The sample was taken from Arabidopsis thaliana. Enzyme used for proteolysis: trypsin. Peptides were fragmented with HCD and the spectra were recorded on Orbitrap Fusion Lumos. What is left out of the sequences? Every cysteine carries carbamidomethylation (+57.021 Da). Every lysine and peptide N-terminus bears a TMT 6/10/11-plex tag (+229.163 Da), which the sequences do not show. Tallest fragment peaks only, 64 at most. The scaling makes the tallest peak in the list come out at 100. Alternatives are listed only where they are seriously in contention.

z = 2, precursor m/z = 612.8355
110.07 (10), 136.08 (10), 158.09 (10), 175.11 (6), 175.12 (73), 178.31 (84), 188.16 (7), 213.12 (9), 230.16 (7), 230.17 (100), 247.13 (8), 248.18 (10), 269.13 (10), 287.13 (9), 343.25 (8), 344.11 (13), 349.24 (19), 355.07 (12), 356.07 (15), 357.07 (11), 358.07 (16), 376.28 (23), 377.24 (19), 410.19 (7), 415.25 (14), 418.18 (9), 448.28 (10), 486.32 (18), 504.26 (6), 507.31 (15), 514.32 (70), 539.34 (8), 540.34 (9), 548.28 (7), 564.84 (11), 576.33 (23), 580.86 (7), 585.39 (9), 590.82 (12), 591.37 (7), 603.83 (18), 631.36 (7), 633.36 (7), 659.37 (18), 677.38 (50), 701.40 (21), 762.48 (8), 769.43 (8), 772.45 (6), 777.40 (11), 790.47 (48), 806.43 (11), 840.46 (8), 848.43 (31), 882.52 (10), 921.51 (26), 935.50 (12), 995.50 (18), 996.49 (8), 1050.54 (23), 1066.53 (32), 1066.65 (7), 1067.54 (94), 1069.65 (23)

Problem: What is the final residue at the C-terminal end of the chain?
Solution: Residue: arginine (R).

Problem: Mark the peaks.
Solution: 175.12 (y1); 548.28 (y4); 777.40 (y6); 848.43 (y7); 377.24 (b1); 448.28 (b2); 576.33 (b3); 677.38 (b4); 790.47 (b5); 921.51 (b6); 1050.54 (b7); 158.09 (y1-NH3); 287.13 (y2-NH3); 418.18 (y3-NH3); 659.37 (b4-H2O); 772.45 (b5-H2O); 349.24 (a1); 762.48 (a5); 603.83 (precursor-H2O++); 230.17 (cleaved tag)

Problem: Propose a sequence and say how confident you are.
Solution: FAQTLMER
Match confidence: very strong, 99%
Runners-up: -

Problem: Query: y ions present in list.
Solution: y1, y4, y6 and y7.

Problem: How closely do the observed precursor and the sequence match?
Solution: By calculation the m/z is 612.8340, which means an error of +2.4 ppm.

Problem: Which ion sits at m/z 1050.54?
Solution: That's b7 at m/z 1050.54, in other words the first 7 residues (FAQTLME), charge 1+.

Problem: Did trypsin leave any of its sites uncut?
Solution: Missed cleavages: none.